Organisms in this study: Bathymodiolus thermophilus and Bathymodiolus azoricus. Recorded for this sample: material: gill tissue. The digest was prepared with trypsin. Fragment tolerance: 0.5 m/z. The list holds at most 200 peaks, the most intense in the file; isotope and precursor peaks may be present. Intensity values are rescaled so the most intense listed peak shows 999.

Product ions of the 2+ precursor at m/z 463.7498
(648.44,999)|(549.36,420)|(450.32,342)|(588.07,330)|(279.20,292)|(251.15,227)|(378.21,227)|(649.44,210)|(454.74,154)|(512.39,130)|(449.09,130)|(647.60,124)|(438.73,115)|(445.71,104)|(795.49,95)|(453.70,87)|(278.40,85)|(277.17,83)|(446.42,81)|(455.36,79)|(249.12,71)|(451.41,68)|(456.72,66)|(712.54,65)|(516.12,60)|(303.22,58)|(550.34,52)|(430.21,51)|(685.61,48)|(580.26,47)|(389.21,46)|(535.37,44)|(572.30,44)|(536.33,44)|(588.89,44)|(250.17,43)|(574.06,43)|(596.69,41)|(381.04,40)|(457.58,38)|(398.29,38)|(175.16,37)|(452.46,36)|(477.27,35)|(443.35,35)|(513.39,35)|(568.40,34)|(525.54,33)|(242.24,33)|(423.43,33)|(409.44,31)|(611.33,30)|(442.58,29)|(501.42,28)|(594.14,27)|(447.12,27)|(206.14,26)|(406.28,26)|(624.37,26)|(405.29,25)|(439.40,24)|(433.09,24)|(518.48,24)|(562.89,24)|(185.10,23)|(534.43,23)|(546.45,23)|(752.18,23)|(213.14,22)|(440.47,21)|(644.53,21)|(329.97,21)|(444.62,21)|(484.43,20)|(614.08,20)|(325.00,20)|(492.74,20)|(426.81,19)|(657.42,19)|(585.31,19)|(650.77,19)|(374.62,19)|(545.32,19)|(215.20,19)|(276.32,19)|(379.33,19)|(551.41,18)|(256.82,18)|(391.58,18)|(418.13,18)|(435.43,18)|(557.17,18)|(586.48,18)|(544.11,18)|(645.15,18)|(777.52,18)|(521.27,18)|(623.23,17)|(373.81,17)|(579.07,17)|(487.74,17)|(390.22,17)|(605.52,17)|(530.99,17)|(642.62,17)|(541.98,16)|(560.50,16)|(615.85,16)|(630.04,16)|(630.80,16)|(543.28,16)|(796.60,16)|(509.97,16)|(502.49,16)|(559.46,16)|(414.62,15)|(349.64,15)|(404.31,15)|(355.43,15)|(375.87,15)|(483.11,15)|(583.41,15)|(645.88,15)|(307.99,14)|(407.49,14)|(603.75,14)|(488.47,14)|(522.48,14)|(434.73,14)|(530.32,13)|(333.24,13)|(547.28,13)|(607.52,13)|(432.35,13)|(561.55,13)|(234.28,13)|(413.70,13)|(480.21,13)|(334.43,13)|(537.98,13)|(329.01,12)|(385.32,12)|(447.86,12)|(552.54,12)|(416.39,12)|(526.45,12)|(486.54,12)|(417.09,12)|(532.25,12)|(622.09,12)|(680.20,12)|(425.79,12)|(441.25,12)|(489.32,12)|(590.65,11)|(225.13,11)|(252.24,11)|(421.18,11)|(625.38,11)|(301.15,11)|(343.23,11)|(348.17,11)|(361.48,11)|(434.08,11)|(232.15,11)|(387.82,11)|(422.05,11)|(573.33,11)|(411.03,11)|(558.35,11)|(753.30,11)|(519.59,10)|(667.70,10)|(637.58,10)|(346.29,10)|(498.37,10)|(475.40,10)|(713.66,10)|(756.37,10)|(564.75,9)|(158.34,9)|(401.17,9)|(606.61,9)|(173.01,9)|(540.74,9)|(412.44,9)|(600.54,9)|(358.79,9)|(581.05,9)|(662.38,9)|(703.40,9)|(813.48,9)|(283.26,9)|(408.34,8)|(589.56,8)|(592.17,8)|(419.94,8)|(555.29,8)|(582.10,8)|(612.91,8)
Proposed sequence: MFVVFQR
Est. probability: 0.99
Precursor error: +0.7 ppm
Matched intensity: 41%
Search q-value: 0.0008
Order not shown by the fragments: none
Matched peaks: y1 175.16; a2 251.15; b2 279.20; y2 303.22; b3 378.21; b3 M+1 379.33; y3 450.32; y3 M+1 451.41; prec-H2O 2+ 454.74; b4 477.27; y4 549.36; y4 M+1 550.34; b5 624.37; b5 M+1 625.38; y5 648.44; y5 M+1 649.44; y6 795.49; y6 M+1 796.60